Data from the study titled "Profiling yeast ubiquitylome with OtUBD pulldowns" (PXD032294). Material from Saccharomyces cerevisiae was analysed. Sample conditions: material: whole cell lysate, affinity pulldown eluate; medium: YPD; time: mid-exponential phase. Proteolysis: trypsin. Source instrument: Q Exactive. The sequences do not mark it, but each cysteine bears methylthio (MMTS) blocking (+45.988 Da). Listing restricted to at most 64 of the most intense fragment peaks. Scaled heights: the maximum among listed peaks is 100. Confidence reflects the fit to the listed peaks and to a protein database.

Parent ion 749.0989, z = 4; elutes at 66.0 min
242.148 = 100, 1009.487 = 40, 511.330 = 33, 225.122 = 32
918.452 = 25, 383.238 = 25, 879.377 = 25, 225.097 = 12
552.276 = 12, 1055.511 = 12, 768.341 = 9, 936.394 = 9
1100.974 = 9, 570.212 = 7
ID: LQVVSHETDINEDEEEAHYEDKHVK [90%]
PTMs: none; Elemental formula: C127H193N35O49; Precursor mass error: -0.7 ppm; Backbone bonds with an ion: 9 of 24; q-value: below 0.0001; Protein match: Lysine-specific permease (LYP1, P32487); Protein's organism: Saccharomyces cerevisiae; Observed mass: 2992.366 Da; Stretches of unproven order: L1-Q2, V3-E7, T8-D9, E12-A17, Y19-D21, H23-K25
Fragment matches:
242.148: b2
1009.487: b9
511.330: y4
225.122: b2-NH3
918.452: y7
383.238: y3
879.377: y14 2+
225.097: int SH
1055.511: y8
936.394: y15 2+
1100.974: y18 2+